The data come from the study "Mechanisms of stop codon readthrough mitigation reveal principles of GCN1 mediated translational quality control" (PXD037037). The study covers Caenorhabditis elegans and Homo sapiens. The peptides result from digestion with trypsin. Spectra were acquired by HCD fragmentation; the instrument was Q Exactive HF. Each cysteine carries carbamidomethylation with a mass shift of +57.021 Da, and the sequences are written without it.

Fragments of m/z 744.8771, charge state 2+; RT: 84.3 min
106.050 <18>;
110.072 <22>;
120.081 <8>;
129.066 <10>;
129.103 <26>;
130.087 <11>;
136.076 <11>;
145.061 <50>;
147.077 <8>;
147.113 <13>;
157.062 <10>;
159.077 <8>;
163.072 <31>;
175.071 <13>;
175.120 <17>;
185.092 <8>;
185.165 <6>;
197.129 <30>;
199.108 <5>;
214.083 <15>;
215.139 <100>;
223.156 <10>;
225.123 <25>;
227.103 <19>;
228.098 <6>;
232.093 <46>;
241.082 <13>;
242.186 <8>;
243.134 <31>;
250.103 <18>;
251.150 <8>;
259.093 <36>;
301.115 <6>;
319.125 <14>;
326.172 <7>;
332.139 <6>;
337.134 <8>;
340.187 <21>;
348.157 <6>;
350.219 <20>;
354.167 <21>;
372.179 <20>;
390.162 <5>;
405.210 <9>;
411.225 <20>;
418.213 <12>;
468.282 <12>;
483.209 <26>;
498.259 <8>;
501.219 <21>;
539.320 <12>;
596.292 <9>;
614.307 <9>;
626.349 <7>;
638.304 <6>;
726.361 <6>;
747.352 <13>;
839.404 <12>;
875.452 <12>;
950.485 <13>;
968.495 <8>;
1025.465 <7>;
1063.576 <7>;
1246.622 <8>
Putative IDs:
1. EIEELKPEIASSGS	secure
Elemental formula: C63H105N15O26
Explained intensity: 69%
Bond coverage: 10 of 13
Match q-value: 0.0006
Peptide ends: one end was not made by the enzyme
Order not fixed by the main ion series: E1-I2, P7-E8, I9-A10
Fragment annotation: 106.05 (y1), 145.06 (y2-H2O), 147.08 (internal SS-CO), 157.06 (internal SS-H2O), 159.08 (internal AS), 163.07 (y2), 175.07 (internal SS), 199.11 (internal PE-CO), 215.14 (a2), 225.12 (b2-H2O), 227.10 (internal PE), 232.09 (y3-H2O), 241.08 (internal EE-H2O), 242.19 (internal LK), 243.13 (b2), 250.10 (y3), 259.09 (internal EE), 319.13 (y4-H2O), 337.13 (y4), 340.19 (internal PEI), 354.17 (b3-H2O), 372.18 (b3), 390.16 (y5-H2O), 411.23 (b7-H2O 2+), 468.28 (internal ELKP), 483.21 (b4-H2O), 498.26 (internal PEIAS), 501.22 (b4), 596.29 (b5-H2O), 614.31 (b5), 747.35 (y8), 875.45 (y9), 950.49 (b8-H2O), 968.50 (b8), 1063.58 (b9-H2O), 1246.62 (y12)